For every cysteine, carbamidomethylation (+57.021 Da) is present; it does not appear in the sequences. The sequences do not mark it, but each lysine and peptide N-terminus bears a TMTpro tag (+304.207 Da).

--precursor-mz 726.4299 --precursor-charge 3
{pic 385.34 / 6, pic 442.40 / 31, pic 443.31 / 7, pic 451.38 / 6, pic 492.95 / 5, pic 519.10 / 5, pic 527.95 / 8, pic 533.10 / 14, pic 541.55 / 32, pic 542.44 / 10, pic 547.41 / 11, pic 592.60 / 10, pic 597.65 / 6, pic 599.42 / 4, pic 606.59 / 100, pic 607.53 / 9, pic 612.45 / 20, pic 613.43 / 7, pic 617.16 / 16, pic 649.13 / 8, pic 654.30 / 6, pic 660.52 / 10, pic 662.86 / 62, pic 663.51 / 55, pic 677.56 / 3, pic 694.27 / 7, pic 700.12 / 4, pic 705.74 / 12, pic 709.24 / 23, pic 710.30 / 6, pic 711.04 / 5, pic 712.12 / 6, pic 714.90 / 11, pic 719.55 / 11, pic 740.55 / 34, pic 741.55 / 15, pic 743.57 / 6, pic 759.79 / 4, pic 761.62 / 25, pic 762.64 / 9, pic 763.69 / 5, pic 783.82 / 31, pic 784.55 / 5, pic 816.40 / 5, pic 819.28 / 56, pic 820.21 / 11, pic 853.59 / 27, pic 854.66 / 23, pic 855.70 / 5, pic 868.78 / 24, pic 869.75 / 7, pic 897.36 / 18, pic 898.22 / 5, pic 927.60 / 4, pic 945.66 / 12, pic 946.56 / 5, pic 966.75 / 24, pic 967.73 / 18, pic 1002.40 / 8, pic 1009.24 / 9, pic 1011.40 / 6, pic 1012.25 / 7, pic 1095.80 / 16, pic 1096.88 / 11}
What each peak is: y(3) +PLR at 385.34; y(4) +G at 442.40; y(5) +V at 541.55; y(6) +A at 612.45; y(7) +Q at 740.55; y(8) +I at 853.59; y(9) +L at 966.75; y(10) +E at 1095.80; y(11)++ +H at 617.16; y(13)++ +PS at 709.24; y(14)++ +T at 759.79; b(2) +IE at 547.41; b(4) +IT at 761.62; b(8)++ at 606.59; b(9)++ +L at 662.86; b(10)++ +I at 719.55; b(11)++ +Q at 783.82; b(12)++ +A at 819.28; b(13)++ +V at 868.78; b(14)++ +G at 897.36; b(16)++ +PL at 1002.40; b(4)-H2O at 743.57; b(6)-H2O at 927.60; b(3) or y(12)++ at 660.52; b(6) or b(15)++ at 945.66; y(4) iso1 at 443.31; y(5) iso1 at 542.44; y(6) iso1 at 613.43; y(7) iso1 at 741.55; b(4) iso1 at 762.64; y(9) iso1 at 967.73; y(10) iso1 at 1096.88
Likeliest peptide: IEITPSHELIQAVGPLR (confidence 99%)
Mods: only the fixed ones | Elemental formula: C92[13C]7H166N24[15N]2O28 | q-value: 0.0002 | Protein match: Nuclear factor of activated T-cells, cytoplasmic 2 (NFATC2, Q13469) | Residues: 113-129 | Taxon: Homo sapiens | Stretches of unproven order: I1-E2, P5-S6, P15-L16

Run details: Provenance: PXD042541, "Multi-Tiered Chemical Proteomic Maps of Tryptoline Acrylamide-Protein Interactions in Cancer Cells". Organism of origin: Homo sapiens. Conditions of this sample: strain: Ramos; material: cells. Digested with trypsin. These are CID spectra. MS2 resolution: low (0.5 m/z tolerance).